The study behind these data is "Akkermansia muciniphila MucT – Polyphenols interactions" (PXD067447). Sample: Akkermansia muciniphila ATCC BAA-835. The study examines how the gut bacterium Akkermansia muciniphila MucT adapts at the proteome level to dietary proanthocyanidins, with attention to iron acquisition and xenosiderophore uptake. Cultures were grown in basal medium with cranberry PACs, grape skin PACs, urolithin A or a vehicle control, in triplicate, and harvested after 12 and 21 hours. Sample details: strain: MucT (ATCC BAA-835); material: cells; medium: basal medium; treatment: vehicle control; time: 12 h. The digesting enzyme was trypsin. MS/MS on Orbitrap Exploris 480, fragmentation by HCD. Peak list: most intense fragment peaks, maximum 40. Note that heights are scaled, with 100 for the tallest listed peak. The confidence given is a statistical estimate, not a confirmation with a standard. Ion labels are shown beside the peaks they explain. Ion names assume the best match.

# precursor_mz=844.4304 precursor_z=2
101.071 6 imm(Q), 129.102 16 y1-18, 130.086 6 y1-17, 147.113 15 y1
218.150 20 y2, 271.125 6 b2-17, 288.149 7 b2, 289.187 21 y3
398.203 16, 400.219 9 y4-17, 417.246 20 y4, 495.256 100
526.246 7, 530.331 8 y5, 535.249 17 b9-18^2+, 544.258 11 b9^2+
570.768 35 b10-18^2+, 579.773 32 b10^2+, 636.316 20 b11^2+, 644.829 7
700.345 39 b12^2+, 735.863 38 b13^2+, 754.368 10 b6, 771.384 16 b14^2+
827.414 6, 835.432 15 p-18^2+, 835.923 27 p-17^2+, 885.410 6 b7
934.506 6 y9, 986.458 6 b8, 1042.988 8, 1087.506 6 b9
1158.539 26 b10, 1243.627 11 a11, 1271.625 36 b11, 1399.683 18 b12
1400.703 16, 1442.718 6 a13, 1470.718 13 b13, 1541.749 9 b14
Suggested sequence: MRHSLEMTTAIQAAK
Posterior probability: 0.90
Mods: none
Calculated mass: 1686.8545 Da
Explained intensity: 77%
Bonds covered: 10 of 14
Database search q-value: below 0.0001
Precursor neutral mass: 1686.846 Da